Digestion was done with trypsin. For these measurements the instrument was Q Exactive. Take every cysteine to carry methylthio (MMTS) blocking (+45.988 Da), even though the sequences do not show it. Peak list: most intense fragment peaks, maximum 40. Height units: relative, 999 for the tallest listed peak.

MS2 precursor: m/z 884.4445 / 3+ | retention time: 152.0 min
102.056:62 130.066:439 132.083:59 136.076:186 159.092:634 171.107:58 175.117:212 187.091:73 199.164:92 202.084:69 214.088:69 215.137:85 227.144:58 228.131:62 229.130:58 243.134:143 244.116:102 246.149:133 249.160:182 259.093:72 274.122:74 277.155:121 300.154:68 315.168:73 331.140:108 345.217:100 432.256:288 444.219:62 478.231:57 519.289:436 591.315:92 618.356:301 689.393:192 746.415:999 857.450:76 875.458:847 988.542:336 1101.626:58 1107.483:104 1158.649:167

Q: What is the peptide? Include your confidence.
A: YLSNIEEEEISWGLIEGAVSSVAR (high, 99%)

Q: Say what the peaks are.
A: 102.056 = imm. E | 136.076 = imm. Y | 159.092 = imm. W | 175.117 = y1 | 202.084 = internal SN | 229.130 = y2-NH3 | 243.134 = internal IE | 249.160 = a2 | 259.093 = internal EE | 277.155 = b2 | 300.154 = internal IEG | 315.168 = internal LSN | 331.140 = internal SWG | 432.256 = y4 | 478.231 = b4 | 519.289 = y5 | 591.315 = b5 | 618.356 = y6 | 689.393 = y7 | 746.415 = y8 | 857.450 = y9-H2O | 875.458 = y9 | 988.542 = y10 | 1101.626 = y11 | 1107.483 = b9 | 1158.649 = y12

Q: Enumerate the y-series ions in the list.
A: y1, y4, y5, y6, y7, y8, y9, y10, y11 and y12.

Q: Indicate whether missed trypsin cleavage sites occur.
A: No, none.

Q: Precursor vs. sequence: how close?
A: Taking 884.4448 as the calculated m/z, the error equals -0.4 ppm.

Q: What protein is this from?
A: 4-alpha-glucanotransferase (LOC102595076, M1BDK7), residues 515 to 538; number of other genes with the same peptide: 1.